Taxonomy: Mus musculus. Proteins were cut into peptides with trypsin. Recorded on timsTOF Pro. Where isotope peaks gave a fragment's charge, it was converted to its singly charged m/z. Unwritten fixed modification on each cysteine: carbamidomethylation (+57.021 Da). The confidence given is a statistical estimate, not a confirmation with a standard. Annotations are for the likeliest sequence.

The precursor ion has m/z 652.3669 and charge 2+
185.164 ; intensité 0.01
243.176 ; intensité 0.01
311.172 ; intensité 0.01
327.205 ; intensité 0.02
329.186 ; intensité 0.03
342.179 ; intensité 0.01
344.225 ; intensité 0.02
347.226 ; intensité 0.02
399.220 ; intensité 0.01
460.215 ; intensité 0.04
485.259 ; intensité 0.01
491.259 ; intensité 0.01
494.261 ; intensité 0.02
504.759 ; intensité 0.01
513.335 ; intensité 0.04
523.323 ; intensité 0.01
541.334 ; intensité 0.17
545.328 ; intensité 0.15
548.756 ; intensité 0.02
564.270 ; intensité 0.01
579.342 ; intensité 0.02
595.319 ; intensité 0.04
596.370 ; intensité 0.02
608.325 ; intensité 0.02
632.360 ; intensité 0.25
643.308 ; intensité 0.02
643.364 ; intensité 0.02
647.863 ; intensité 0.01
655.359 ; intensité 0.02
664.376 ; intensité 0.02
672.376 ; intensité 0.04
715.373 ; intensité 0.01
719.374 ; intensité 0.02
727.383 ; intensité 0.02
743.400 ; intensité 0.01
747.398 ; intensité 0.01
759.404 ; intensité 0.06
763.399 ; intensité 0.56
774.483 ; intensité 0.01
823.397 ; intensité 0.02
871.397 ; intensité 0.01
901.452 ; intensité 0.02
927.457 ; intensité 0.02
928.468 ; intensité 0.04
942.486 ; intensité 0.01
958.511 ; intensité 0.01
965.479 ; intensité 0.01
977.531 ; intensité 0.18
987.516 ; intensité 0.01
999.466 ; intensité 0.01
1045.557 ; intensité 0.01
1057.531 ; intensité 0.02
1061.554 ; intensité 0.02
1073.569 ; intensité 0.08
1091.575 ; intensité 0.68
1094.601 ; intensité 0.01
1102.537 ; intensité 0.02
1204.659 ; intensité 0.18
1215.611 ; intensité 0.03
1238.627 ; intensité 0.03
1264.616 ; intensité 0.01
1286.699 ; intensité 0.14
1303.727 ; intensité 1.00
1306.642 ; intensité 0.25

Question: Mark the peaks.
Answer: 1303.727 p, 1091.575 y9, 763.399 y7, 632.360 y6, 1204.659 y10, 977.531 y8, 541.334 b4, 545.328 y5, 1073.569 y9-18, 759.404 b6, 513.335 a4, 672.376 b5, 643.364 p-18^2, 327.205 b3, 347.226 y3, 185.164 a2, 523.323 b4-18, 399.220 int. PTSL

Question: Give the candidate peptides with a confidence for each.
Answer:
#1 VINK[hydroxyisobutyryl]MSPTSLK (90%)